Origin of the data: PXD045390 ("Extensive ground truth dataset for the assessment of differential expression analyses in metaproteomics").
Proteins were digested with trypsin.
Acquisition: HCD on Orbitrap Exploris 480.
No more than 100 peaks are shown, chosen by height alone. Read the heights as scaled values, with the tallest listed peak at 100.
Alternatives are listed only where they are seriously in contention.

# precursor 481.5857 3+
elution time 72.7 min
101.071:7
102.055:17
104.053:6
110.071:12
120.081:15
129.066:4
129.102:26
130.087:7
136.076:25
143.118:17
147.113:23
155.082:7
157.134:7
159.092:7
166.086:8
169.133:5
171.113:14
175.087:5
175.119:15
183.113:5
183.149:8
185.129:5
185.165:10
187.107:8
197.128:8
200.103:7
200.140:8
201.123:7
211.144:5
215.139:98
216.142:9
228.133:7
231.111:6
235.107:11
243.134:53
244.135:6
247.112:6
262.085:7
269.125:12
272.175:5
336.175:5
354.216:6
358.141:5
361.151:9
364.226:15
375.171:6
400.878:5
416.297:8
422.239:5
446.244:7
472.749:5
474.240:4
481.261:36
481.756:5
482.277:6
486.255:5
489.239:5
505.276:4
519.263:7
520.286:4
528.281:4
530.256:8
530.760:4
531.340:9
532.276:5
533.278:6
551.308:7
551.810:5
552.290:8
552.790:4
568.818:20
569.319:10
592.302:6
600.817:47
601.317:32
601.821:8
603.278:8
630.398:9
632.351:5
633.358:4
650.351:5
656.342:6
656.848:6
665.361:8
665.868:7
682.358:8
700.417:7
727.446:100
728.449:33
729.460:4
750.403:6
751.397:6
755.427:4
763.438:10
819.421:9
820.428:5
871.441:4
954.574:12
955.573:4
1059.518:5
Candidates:
- LEPGNLHLM(+15.99)FQK, 0.99
PTMs: oxidation on M9
Elemental formula: C65H103N17O18S
Calculated mass: 1441.7388 Da
Error: -2.4 ppm
Bonds covered: 6 of 11
Residues whose order the peaks leave open: L1-E2, G4-L6, L8-M9, F10-Q11
Peaks accounted for: y_1 = 147.113, y_3 = 422.239, y_5 = 682.358, y_6 = 819.421, y_9^2+ = 552.290, y_10^2+ = 600.817, y_10^3+ = 400.878, b_2 = 243.134, y_1-H2O = 129.102, y_1-NH3 = 130.087, y_4-CH4SO = 505.276, y_9-CH4SO^2+ = 520.286, y_10-CH4SO^2+ = 568.818, y_10-NH3^2+ = 592.302, y_11-H2O^2+ = 656.342, a_2 = 215.139, int. PGN = 269.125, int. PGNLHL = 632.351, immonium Q = 101.071, immonium E = 102.055, immonium M = 104.053, immonium H = 110.071, immonium F = 120.081, a_2 iso1 = 216.142, b_2 iso1 = 244.135, y_9^2+ iso1 = 552.790, y_10-CH4SO^2+ iso1 = 569.319, y_10^2+ iso1 = 601.317, y_10^2+ iso2 = 601.821, int. PGNLHL iso1 = 633.358, y_11-H2O^2+ iso1 = 656.848, y_6 iso1 = 820.428
Likely interfering peptide: IEVM(+15.99)NIPVDKIR, 3+, precursor 481.60. Ions: y_1 = 175.119, y_3 = 416.297, b_4 = 489.239, b_5 = 603.278, y_5 = 630.398, y_6 = 727.446, y_8 = 954.574